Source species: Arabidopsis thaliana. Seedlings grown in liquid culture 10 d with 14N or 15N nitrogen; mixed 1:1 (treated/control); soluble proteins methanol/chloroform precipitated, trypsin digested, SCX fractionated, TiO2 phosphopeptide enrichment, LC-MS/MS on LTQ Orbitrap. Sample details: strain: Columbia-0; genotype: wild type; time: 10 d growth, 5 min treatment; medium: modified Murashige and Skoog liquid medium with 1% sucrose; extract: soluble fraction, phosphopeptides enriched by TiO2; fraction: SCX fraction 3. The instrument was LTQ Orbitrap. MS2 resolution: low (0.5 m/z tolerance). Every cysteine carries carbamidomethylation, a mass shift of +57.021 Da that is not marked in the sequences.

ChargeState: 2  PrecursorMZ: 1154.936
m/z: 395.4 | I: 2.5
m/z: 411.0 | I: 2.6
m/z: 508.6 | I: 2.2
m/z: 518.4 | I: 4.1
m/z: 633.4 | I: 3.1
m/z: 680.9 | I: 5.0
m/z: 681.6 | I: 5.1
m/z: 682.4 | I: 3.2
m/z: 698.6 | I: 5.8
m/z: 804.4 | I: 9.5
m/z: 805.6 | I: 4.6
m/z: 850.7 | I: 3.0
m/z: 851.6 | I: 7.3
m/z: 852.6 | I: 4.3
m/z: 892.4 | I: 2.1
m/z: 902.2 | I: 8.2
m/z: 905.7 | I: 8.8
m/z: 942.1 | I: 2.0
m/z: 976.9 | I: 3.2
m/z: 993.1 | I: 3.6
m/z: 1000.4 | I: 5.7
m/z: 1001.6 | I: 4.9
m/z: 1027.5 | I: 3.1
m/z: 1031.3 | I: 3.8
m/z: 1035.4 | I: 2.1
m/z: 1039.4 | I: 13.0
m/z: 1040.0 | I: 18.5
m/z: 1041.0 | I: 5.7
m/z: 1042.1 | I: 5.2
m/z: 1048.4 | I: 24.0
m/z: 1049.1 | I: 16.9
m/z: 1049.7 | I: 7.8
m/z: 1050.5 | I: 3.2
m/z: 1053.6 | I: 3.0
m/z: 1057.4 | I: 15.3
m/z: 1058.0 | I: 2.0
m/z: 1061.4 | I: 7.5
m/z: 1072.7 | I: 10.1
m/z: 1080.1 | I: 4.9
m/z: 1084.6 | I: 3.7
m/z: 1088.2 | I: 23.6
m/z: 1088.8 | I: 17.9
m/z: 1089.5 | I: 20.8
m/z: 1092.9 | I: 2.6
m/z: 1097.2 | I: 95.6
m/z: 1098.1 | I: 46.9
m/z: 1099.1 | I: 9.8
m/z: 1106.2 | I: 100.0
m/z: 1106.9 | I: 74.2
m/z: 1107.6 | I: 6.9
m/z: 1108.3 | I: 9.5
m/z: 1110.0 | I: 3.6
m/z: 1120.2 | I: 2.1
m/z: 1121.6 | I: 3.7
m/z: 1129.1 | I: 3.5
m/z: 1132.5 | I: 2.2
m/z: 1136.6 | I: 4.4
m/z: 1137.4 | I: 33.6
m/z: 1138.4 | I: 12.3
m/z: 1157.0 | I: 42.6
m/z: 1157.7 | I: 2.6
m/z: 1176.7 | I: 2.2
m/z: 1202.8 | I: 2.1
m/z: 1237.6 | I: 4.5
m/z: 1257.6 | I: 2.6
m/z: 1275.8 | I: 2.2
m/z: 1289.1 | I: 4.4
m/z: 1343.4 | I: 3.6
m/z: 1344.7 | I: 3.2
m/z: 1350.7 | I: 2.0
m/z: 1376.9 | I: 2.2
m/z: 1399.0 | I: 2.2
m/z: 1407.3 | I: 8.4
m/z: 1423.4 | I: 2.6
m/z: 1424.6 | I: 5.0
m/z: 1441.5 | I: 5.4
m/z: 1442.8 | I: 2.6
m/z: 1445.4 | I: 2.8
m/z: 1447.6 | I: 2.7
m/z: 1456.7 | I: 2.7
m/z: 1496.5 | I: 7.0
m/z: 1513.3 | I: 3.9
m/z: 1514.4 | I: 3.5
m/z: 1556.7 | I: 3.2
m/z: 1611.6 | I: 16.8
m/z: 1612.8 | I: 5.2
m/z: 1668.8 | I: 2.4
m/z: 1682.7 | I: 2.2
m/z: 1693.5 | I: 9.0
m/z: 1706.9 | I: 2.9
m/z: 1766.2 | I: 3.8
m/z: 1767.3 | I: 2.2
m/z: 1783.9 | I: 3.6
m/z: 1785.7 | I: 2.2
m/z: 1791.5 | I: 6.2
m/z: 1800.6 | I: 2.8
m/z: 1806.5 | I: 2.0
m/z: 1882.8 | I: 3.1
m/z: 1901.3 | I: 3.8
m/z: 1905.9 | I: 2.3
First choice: NPVTNTAGLS[Phospho]DSS[Phospho]TGNDNNDR 70%; alternatively NPVTNTAGLS[Phospho]DSST[Phospho]GNDNNDR 20%; alternatively NPVTNTAGLS[Phospho]DS[Phospho]STGNDNNDR 10%
Observed mass: 2307.857 Da
Annotation (top candidate): b4-NH3 (395.4), y4 (518.4), y5 (633.4), b7-NH3 (681.6), b7 (698.6), y7 (804.4), y7 13C (805.6), b9-H2O (850.7), b9-NH3 (851.6), b9-NH3 13C (852.6), y8 (905.7), y20-H3PO4++ (1049.1), y9 (1072.7), prec-H3PO4++ (1106.2), b11-H2O (1132.5), y11-H3PO4 (1176.7), b12 (1237.6), y11-NH3 (1257.6), y12-NH3 (1424.6), y12 (1441.5), y13-H3PO4 (1456.7), y14 (1611.6), y14 13C (1612.8), y15 (1682.7), y16 (1783.9), b18 (1905.9)